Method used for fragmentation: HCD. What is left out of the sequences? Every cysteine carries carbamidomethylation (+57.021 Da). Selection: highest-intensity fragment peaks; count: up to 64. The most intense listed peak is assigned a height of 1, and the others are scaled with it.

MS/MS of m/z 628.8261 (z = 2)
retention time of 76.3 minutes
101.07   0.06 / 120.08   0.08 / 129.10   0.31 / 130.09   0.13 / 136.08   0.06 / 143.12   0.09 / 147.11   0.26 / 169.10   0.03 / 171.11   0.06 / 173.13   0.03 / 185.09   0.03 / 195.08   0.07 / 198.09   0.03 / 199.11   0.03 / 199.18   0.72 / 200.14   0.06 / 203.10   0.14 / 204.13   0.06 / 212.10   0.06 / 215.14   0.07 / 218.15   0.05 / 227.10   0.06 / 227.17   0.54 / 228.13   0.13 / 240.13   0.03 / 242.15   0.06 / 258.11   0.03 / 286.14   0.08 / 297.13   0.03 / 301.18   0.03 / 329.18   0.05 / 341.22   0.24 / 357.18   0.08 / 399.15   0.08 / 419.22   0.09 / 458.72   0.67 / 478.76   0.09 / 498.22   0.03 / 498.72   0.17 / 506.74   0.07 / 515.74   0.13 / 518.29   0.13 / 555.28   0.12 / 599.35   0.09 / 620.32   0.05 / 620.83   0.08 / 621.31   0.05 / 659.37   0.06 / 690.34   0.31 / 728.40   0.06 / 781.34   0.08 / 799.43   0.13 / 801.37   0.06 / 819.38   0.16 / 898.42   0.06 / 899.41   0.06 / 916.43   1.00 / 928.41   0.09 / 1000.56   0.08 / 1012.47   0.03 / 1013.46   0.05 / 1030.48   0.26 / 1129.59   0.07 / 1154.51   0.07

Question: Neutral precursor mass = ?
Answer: Neutral mass: 1255.638 Da; formula: (m/z − 1.00728) × 2.

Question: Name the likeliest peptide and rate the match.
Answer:
* ILNPEGDVNSAK | high, 99%

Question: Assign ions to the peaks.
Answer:
| m/z | ion |
|---|---|
| 129.10 | y1-18 |
| 130.09 | y1-17 |
| 147.11 | y1 |
| 199.11 | internal PE-28 |
| 199.18 | a2 |
| 200.14 | y2-18 |
| 212.10 | internal NP |
| 218.15 | y2 |
| 227.10 | internal PE |
| 227.17 | b2 |
| 228.13 | internal LN |
| 341.22 | b3 |
| 399.15 | internal PEGD |
| 419.22 | y4 |
| 458.72 | y9^2+ |
| 498.22 | internal PEGDV |
| 506.74 | y10-18^2+ |
| 515.74 | y10^2+ |
| 518.29 | y5 |
| 690.34 | y7 |
| 801.37 | y8-18 |
| 819.38 | y8 |
| 898.42 | y9-18 |
| 899.41 | y9-17 |
| 916.43 | y9 |
| 1012.47 | y10-18 |
| 1013.46 | y10-17 |
| 1030.48 | y10 |

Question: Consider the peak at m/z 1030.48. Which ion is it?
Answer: m/z 1030.48 is y10: the last 10 residues (NPEGDVNSAK), charge 1+.

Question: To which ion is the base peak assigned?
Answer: m/z 916.43 = y9; the last 9 residues (PEGDVNSAK), charge 1+.